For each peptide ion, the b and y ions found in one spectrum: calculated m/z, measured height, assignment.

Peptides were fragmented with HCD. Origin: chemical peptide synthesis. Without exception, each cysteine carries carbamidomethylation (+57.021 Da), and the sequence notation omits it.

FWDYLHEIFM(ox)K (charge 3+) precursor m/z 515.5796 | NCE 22
334.15, 18 = b2
410.70, 3 = y6^2
431.70, 3 = b6^2
441.22, 2 = y3
449.18, 2 = b3
467.25, 3 = y7^2
496.22, 2 = b7^2
548.78, 7 = y8^2
554.30, 2 = y4
606.29, 100 = y9^2
683.34, 4 = y5
699.33, 43 = y10^2
820.40, 2 = y6

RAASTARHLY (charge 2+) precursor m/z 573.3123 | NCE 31
182.08, 10 = y1
295.17, 8 = y2
299.18, 4 = b3
357.70, 27 = b7^2
426.23, 24 = b8^2
432.22, 30 = y3
482.78, 100 = b9^2
558.30, 10 = b6
714.40, 23 = b7
847.44, 9 = y7
918.48, 12 = y8
989.52, 27 = y9

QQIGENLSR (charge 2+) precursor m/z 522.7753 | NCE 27
175.12, 4 = y1
257.12, 14 = b2
262.15, 12 = y2
370.21, 4 = b3
375.24, 7 = y3
394.72, 17 = y7^2
489.28, 25 = y4
618.32, 12 = y5
675.34, 100 = y6
788.43, 59 = y7
916.48, 2 = y8

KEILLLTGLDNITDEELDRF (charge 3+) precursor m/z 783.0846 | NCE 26
166.09, 27 = y1
258.14, 5 = b2
322.19, 15 = y2
371.23, 10 = b3
437.21, 18 = y3
484.31, 15 = b4
512.73, 8 = y8^2
548.83, 5 = b10^2
550.30, 20 = y4
597.40, 27 = b5
605.86, 15 = b11^2
662.40, 22 = b12^2
679.34, 20 = y5
710.48, 27 = b6
712.92, 10 = b13^2
808.38, 22 = y6
811.53, 12 = b7
819.39, 8 = y14^2
868.55, 12 = b8
923.41, 40 = y7
981.63, 8 = b9
1024.46, 100 = y8
1091.58, 5 = b19^2
1096.66, 12 = b10
1137.54, 5 = y9
1210.70, 25 = b11
1323.79, 5 = b12

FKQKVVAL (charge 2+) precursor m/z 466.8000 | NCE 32
132.10, 100 = y1
203.14, 91 = y2
276.17, 38 = b2
302.21, 19 = y3
316.20, 12 = b5^2
365.73, 20 = b6^2
393.27, 37 = y7^2
401.25, 14 = b7^2
404.23, 20 = b3
529.37, 16 = y5
532.32, 15 = b4
631.39, 35 = b5
657.43, 48 = y6
730.46, 41 = b6
785.52, 8 = y7
801.50, 27 = b7

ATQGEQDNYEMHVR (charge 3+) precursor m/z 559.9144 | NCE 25
173.09, 21 = b2
175.12, 12 = y1
274.19, 10 = y2
301.15, 5 = b3
411.25, 9 = y3
532.23, 9 = y8^2
542.29, 9 = y4
596.26, 20 = y9^2
671.33, 13 = y5
689.30, 100 = y11^2
753.33, 40 = y12^2
834.39, 6 = y6
1063.46, 7 = y8